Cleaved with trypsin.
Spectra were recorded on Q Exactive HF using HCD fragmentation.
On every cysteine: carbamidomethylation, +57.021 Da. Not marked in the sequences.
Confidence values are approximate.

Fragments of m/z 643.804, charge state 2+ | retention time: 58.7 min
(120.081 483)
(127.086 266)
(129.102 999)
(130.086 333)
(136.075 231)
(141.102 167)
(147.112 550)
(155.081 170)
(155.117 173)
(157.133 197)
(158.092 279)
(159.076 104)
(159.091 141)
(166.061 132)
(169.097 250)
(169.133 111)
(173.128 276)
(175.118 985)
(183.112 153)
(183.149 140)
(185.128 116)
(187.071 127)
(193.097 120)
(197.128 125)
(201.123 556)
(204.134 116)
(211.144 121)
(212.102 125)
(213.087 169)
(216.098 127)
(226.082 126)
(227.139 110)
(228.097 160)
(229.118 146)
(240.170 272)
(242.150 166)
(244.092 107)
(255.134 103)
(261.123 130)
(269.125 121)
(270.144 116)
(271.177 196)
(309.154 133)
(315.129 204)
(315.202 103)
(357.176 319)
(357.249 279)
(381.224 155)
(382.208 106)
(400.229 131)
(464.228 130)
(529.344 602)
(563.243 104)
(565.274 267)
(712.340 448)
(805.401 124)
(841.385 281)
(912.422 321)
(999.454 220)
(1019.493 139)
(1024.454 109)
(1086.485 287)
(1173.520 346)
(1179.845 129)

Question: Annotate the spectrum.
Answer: y1 +R = 175.118, y4 +GMT = 464.228, y5 +T = 565.274, y6 +F = 712.340, y7 +E = 841.385, y8 +A = 912.422, y9 +S = 999.454, y10 +S = 1086.485, y11 +S = 1173.520, b2 +LS = 201.123, y1-NH3 = 158.092, b2-H2O = 183.112, b3-H2O = 270.144, b4-H2O = 357.176, a2 = 173.128, imm(F) = 120.081

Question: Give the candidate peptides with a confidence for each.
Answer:
1. LSSSAEFTGMTR | 0.99

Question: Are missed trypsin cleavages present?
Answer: None were missed.

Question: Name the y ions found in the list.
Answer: y1, y4, y5, y6, y7, y8, y9, y10 and y11.